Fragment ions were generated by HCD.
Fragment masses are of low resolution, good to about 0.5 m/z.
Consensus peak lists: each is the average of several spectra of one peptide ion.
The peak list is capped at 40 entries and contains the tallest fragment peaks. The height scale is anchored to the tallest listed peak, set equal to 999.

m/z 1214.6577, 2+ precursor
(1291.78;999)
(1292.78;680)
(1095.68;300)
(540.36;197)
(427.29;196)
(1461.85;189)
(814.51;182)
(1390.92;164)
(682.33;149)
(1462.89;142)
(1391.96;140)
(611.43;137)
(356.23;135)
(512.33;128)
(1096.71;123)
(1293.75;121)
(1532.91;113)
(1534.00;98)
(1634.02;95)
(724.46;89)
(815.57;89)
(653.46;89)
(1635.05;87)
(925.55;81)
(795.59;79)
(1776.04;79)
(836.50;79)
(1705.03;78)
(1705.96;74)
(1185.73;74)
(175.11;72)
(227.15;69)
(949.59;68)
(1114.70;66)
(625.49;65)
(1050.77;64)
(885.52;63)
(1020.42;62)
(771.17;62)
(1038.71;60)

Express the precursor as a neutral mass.
Mass (neutral) 2427.301 Da, computed as (m/z − 1.00728) × 2.

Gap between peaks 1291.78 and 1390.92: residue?
The difference is 99.14, which corresponds to valine (V), residue mass 99.07.

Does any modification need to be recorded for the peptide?
No.

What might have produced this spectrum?
LPEEAIAATAAVPVPLAPAPASSER
Match confidence: near certain
Other possibilities: n/a

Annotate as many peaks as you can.
- y1, 175.11
- a5, 512.33
- b5, 540.36
- a6, 625.49
- b6, 653.46
- b7, 724.46
- b8, 795.59
- y8, 814.51
- y8 M+1, 815.57
- y9, 885.52
- b10-H2O, 949.59
- b11, 1038.71
- y11, 1095.68
- y11 M+1, 1096.71
- y13, 1291.78
- y13 M+1, 1292.78
- y14, 1390.92
- y14 M+1, 1391.96
- y15, 1461.85
- y15 M+1, 1462.89
- y16, 1532.91
- y16 M+1, 1534.00
- y17, 1634.02
- y17 M+1, 1635.05
- y18, 1705.03
- y18 M+1, 1705.96
- y19, 1776.04

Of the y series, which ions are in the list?
y1, y8, y9, y11, y13, y14, y15, y16, y17, y18 and y19.

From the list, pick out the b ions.
b5, b6, b7, b8 and b11.

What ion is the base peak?
The ion y13 gives the peak at m/z 1291.78; it corresponds to the last 13 residues (PVPLAPAPASSER), charge 1+.

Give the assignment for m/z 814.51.
m/z: 814.51 | Ion: y8 | Description: the last 8 residues (PAPASSER), charge 1+